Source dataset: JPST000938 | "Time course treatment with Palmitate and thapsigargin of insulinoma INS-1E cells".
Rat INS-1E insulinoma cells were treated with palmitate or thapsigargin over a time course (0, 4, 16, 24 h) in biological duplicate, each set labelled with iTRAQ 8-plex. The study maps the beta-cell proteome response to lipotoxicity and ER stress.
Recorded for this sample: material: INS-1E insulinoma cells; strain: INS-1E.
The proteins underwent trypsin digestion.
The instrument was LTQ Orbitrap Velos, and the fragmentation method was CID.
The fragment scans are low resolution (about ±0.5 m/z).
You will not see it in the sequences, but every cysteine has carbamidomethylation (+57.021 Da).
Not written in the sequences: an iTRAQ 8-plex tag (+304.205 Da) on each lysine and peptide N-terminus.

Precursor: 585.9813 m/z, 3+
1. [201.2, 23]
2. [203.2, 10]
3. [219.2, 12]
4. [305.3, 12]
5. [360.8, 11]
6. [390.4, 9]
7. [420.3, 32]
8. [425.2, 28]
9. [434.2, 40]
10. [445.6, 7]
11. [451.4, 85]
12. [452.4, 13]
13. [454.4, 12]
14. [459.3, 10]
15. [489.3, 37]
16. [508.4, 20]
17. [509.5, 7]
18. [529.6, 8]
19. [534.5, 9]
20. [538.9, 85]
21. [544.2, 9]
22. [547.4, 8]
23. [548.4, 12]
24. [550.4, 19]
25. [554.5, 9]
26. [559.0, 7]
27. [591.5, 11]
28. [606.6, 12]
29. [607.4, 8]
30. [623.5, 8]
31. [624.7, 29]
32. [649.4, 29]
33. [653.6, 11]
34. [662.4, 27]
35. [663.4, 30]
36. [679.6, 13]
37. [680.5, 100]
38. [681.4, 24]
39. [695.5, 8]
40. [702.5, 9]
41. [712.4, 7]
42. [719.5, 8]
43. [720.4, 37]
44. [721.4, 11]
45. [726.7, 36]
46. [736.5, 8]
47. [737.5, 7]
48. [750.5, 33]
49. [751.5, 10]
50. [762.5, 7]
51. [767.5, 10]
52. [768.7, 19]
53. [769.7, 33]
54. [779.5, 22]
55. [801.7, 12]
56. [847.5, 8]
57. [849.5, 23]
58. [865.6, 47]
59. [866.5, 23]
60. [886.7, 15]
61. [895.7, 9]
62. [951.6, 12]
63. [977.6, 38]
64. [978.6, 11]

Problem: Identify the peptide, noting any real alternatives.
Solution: ESGAAEQVDNK [99%]

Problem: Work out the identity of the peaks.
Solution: {"451.4": "y_1", "680.5": "y_3", "779.5": "y_4", "390.4": "y_4 2+", "454.4": "y_5 2+", "554.5": "y_7 2+", "434.2": "b_1", "649.4": "b_4", "720.4": "b_5", "360.8": "b_5 2+", "849.5": "b_6", "977.6": "b_7", "489.3": "b_7 2+", "538.9": "b_8 2+", "547.4": "y_2-H2O", "548.4": "y_2-NH3", "663.4": "y_3-NH3", "762.5": "y_4-NH3", "550.4": "a_3", "452.4": "y_1 isotope", "681.4": "y_3 isotope", "721.4": "b_5 isotope", "978.6": "b_7 isotope"}